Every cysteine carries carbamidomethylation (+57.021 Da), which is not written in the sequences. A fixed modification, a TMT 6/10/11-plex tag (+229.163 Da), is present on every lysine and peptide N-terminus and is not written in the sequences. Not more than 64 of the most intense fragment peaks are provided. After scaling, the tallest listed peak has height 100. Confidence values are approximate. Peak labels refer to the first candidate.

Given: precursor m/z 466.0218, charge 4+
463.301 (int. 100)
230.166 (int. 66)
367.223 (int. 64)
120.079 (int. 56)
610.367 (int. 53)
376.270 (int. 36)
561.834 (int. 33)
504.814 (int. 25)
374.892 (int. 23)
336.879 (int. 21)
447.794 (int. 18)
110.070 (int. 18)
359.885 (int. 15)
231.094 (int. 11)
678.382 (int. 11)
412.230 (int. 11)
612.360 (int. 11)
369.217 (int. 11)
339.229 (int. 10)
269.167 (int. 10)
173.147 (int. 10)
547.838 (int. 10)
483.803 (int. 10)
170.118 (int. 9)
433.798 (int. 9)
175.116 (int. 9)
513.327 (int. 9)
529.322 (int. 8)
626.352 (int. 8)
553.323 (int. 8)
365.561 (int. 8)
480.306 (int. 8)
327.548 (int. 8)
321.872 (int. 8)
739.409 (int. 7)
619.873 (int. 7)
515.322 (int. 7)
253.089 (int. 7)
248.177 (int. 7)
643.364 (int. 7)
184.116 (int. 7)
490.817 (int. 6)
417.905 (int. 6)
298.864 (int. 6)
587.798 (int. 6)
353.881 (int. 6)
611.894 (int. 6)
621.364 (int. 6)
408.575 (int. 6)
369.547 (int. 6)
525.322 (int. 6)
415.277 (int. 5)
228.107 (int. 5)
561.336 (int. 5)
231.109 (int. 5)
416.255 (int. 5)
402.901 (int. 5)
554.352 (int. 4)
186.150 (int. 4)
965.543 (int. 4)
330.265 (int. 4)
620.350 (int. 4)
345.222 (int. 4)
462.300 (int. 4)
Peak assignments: y1 (376.270), y2 (463.301), y3 (610.367), y4 (739.409), b1 (367.223), b1^2 (184.116), b2 (480.306), b3^2 (269.167), b4^2 (447.794), b4^3 (298.864), b5^2 (504.814), b5^3 (336.879), b6^2 (561.834), b6^3 (374.892), b7^2 (626.352), b7^3 (417.905), b2-H2O (462.300), b6-NH3^2 (553.323), a1 (339.229), int. GKN (529.322), int. GKNN (643.364), imm(H) (110.070), imm(F) (120.079), cleaved tag (230.166)
First choice: HLGKNNEFSK - 99%
Chemical formula: C75[13C]12H140N19[15N]3O22
Cleavages seen: 9 of 9
Protein: PH and SEC7 domain-containing protein 3 (Psd3, Q2PFD7)
Organism: Mus musculus
Order taken from the database: none

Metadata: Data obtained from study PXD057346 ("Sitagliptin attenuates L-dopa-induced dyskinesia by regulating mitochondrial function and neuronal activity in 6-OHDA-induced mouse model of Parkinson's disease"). The biological source of the sample is Mus musculus. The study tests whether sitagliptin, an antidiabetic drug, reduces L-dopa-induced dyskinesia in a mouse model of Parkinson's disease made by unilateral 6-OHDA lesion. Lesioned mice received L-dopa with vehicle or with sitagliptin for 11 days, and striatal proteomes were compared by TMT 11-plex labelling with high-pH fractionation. The sample: run type: fraction series; material: striatum; mixed conditions: vehicle + L-dopa and sitagliptin + L-dopa; fraction: fraction 01. Digestion of the proteins employed trypsin. Spectra from Orbitrap Exploris 240, fragmentation method HCD.